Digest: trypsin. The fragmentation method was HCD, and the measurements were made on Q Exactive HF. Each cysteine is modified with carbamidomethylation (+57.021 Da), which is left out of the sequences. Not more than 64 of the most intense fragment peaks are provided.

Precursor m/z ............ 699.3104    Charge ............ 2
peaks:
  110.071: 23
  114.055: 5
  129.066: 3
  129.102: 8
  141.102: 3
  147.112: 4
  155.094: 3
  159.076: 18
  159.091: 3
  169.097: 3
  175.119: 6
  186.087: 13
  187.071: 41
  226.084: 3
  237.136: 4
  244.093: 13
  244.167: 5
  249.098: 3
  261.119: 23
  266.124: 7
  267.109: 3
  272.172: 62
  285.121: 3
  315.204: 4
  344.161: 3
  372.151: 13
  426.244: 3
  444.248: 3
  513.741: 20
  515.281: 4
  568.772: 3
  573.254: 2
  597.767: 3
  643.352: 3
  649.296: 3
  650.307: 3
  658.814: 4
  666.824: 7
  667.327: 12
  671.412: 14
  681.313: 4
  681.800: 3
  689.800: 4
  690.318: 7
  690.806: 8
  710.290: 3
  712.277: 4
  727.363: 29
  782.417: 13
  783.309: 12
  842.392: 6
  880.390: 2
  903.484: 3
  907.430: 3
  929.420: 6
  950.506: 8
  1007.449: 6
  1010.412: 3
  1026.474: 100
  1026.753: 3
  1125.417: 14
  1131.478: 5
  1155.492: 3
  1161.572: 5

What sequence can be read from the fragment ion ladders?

The precursor is at m/z 699.3104, its charge is 2+, and its neutral mass is 1396.606 Da.

The y series is read from the C-terminus and starts from water plus a proton (19.018):
y1 147.112: +128.094 = K
y2 244.167: +97.055 = P
y3 315.204: +71.037 = A
y4 444.248: +129.044 = E
y5 515.281: +71.033 = A
y7 727.363: +212.082 = tentatively D + P, order unknown
y8 842.392: +115.029 = D
y9 929.420: +87.028 = S
y10 1026.474: +97.054 = P
Going from the last y ion to the whole peptide (MH+): 371.14 = residues not identified by this step

b series (read from the N-terminus; start 1.007, a proton):
b ion 187.071: +186.064 = tentatively W, or A + D, or E + G, order unknown
b ion 244.093: +57.022 = G
b ion 372.151: +128.058 = Q

Sequence with mass gaps: <186.064>GQPSD<212.082>AEAPK.

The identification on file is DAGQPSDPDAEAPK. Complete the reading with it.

186.064 Da is DA, whose residues add up to 186.064.
212.082 Da is PD, whose residues add up to 212.080.
Peptide mass: 1396.611 Da (calculated).

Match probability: 0.99
Matched peaks:
ion	m/z
internal AG	129.07
y1-H2O	129.10
internal AP-CO	141.10
y1	147.11
a2	159.08
internal AP	169.10
internal GQ	186.09
b2	187.07
b3-H2O	226.08
b3	244.09
y2	244.17
y3	315.20
b4	372.15
y4	444.25
y10++	513.74
y5	515.28
y11-H2O++	568.77
y12-NH3++	597.77
p-NH3++	690.81
y7	727.36
y8	842.39
y9	929.42
y10	1026.47